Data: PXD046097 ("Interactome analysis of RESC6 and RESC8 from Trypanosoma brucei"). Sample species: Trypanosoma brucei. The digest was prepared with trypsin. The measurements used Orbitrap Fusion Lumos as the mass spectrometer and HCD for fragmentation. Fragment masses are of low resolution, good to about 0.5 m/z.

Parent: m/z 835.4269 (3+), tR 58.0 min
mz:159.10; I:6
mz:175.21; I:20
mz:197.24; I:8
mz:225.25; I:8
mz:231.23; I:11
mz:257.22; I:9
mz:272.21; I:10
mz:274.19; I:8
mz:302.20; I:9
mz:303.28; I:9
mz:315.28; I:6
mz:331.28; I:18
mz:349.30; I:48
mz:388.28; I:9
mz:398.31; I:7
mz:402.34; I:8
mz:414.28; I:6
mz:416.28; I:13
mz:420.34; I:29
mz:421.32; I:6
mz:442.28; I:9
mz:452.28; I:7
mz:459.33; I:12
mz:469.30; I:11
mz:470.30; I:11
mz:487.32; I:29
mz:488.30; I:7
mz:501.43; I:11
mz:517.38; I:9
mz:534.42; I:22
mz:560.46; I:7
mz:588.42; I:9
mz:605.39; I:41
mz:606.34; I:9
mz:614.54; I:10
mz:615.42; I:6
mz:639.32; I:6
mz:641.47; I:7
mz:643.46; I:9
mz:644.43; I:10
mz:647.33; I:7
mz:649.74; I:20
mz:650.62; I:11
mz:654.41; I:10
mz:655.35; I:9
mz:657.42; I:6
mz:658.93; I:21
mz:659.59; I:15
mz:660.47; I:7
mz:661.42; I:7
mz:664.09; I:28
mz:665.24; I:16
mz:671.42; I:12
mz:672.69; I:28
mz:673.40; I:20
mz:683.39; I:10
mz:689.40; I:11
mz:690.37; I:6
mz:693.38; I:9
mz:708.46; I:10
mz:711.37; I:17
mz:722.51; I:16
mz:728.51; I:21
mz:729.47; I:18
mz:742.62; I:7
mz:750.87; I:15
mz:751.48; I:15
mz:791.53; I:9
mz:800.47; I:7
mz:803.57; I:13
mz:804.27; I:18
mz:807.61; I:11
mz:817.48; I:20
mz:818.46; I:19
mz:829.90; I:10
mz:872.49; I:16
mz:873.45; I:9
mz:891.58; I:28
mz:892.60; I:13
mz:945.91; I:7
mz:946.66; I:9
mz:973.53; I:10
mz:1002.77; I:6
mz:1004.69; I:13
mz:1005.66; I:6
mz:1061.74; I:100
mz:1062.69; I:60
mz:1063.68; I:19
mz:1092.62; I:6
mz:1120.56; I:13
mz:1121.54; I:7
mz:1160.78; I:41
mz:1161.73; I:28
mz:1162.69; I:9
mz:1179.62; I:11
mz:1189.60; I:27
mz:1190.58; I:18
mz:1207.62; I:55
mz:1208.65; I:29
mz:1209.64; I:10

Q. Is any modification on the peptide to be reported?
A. No, none.

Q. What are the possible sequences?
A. EEDRLNDTFSHVGLYNIVVGAR (0.99)

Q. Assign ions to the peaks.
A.
- y(1), 175.21
- y(3), 303.28
- y(4), 402.34
- y(5), 501.43
- y(6), 614.54
- y(7), 728.51
- y(8), 891.58
- y(9), 1004.69
- y(10), 1061.74
- y(11), 1160.78
- y(12)++, 649.74
- b(5), 643.46
- b(7), 872.49
- b(8), 973.53
- b(8)++, 487.32
- b(9), 1120.56
- b(10), 1207.62
- b(12)++, 722.51
- b(13)++, 750.87
- b(14)++, 807.61
- b(16)++, 945.91
- b(17)++, 1002.77
- b(10)-H2O, 1189.60
- a(2), 231.23
- b(7) isotope, 873.45
- y(8) isotope, 892.60
- y(9) isotope, 1005.66
- y(10) isotope, 1062.69
- b(9) isotope, 1121.54
- y(11) isotope, 1161.73
- b(10) isotope, 1208.65